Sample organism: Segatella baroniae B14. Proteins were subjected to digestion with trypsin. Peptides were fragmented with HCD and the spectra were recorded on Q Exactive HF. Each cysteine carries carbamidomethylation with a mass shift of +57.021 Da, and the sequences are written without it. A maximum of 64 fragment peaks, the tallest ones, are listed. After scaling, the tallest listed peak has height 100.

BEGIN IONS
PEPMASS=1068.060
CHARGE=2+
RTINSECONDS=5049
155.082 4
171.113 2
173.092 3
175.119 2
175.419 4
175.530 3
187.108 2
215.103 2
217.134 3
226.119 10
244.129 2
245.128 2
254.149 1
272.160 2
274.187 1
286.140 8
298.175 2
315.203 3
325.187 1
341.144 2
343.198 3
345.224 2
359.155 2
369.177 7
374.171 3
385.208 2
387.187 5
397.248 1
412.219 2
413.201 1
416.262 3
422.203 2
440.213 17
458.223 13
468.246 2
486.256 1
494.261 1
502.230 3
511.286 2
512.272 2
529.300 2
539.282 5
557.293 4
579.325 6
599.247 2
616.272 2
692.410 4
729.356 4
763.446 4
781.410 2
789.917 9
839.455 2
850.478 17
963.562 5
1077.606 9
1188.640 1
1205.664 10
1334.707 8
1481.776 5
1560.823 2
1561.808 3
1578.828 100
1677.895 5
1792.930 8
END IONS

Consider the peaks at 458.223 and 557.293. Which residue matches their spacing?
Subtraction gives 99.070, which matches the residue mass of valine (V) (99.068).

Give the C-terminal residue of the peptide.
Arginine [R].

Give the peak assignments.
| m/z | ion |
|---|---|
| 155.082 | b2-H2O |
| 171.113 | int AV |
| 173.092 | b2 |
| 175.119 | y1 |
| 187.108 | int VD-CO |
| 215.103 | int VD |
| 217.134 | int PF-CO |
| 226.119 | b3-H2O |
| 244.129 | b3 |
| 245.128 | int PF |
| 254.149 | int TAV-H2O |
| 272.160 | int TAV |
| 274.187 | y2 |
| 286.140 | int AVD |
| 315.203 | a4 |
| 325.187 | b4-H2O |
| 343.198 | b4 |
| 345.224 | y3 |
| 374.171 | int PFE |
| 385.208 | int AVDV |
| 387.187 | int TAVD |
| 416.262 | y4 |
| 440.213 | b5-H2O |
| 458.223 | b5 |
| 502.230 | int PFEQ |
| 529.300 | a6 |
| 539.282 | b6-H2O |
| 557.293 | b6 |
| 579.325 | y5 |
| 616.272 | int PFEQN |
| 692.410 | y6 |
| 729.356 | int PFEQNI |
| 763.446 | y7 |
| 781.410 | y14-NH3²⁺ |
| 789.917 | y14²⁺ |
| 839.455 | y15²⁺ |
| 850.478 | y8 |
| 963.562 | y9 |
| 1077.606 | y10 |
| 1188.640 | y11-NH3 |
| 1205.664 | y11 |
| 1334.707 | y12 |
| 1481.776 | y13 |
| 1560.823 | y14-H2O |
| 1561.808 | y14-NH3 |
| 1578.828 | y14 |
| 1677.895 | y15 |
| 1792.930 | y16 |

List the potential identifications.
1) ATAVDVPFEQNISALYAAVR	99%